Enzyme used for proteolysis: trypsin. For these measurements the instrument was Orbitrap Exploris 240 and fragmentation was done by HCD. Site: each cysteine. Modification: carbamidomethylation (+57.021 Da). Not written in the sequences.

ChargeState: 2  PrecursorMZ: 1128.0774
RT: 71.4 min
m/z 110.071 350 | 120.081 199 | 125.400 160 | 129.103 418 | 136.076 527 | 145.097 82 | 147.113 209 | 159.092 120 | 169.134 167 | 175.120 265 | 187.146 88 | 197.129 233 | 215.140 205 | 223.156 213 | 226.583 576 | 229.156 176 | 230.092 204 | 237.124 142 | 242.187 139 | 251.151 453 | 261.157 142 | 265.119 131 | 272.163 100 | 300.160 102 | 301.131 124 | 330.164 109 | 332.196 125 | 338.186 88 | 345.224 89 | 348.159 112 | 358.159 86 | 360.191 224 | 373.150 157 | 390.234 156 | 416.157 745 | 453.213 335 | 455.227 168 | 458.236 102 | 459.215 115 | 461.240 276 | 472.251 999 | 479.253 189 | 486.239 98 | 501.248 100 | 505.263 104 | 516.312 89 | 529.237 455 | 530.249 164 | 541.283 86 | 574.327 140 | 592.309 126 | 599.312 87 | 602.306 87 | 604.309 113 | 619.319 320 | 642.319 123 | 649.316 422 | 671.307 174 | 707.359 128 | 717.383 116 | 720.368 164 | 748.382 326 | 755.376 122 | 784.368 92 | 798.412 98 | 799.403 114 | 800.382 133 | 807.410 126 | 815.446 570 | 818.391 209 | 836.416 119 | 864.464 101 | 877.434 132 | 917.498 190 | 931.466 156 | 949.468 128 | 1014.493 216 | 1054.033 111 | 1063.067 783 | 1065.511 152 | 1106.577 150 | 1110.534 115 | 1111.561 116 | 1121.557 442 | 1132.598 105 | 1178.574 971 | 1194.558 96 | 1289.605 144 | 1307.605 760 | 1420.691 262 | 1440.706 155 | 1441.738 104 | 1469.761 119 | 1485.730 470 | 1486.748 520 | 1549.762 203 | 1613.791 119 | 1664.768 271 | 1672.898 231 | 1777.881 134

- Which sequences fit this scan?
  1. (+43.01)-WADIIKPGSVNTDPVFPNNK (fairly confident)

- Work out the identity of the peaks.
  * 120.081 = imm(F)
* 129.103 = y1-H2O
* 147.113 = y1
* 159.092 = imm(W)
* 230.092 = b1
* 261.157 = y2
* 301.131 = b2
* 416.157 = b3
* 455.227 = y4-NH3
* 458.236 = int. VFPN
* 472.251 = y4
* 501.248 = a4
* 529.237 = b4
* 604.309 = b11-NH3++
* 619.319 = y5
* 642.319 = b5
* 798.412 = y7-NH3
* 807.410 = y15++
* 815.446 = y7
* 1014.493 = y9-NH3
* 1440.706 = b13
* 1485.730 = y14